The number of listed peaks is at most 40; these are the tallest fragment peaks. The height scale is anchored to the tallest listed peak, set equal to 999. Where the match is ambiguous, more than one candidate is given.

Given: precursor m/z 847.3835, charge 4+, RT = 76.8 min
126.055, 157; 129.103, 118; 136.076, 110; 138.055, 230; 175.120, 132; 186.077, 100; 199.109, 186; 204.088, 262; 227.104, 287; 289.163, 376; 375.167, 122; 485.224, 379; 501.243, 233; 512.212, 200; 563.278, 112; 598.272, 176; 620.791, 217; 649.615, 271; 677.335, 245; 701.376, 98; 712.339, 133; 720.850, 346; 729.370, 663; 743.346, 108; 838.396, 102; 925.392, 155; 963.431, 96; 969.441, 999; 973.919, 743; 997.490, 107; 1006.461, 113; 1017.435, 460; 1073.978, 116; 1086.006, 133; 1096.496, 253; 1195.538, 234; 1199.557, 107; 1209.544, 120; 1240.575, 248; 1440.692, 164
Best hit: not identified
Neutral mass: 3385.505 Da

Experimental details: The sample was prepared from Bombyx mori. Recorded for this sample: extract: HILIC glycopeptide enrichment, trypsin in-solution digest. The enzyme used for digestion was trypsin. The instrument was Q Exactive HF, and the fragmentation method was HCD.